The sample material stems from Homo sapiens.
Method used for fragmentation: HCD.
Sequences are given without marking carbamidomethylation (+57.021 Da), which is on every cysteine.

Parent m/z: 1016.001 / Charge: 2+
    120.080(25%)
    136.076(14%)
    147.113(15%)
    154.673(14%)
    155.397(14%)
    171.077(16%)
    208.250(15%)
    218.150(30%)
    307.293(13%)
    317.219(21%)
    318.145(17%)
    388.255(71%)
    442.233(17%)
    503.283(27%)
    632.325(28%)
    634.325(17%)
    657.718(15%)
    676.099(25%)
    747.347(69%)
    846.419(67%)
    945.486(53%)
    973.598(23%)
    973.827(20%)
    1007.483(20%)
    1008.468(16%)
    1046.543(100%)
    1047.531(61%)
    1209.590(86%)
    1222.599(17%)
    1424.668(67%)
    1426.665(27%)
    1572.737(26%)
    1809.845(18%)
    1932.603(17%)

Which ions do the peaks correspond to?
y1 +K 147.11 | y2 +A 218.15 | y3 +V 317.22 | y4 +A 388.26 | y5 +N(deam) 503.28 | y6 +E 632.33 | y7 +D 747.35 | y8 +V 846.42 | y9 +V 945.49 | y10 +T 1046.54 | y11 +Y 1209.59 | y13 +SQ 1424.67 | b5-H2O 442.23 | precursor-NH3++ 1007.48 | Imm-F 120.08 | Imm-Y 136.08

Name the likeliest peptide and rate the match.
LGTSTFSQYTVVDEN(deam)AVAK
Chance of being right: 0.99

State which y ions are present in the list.
y1, y2, y3, y4, y5, y6, y7, y8, y9, y10, y11 and y13.

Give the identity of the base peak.
m/z 1046.543 is due to y10, that is, the last 10 residues (TVVDENAVAK), charge 1+.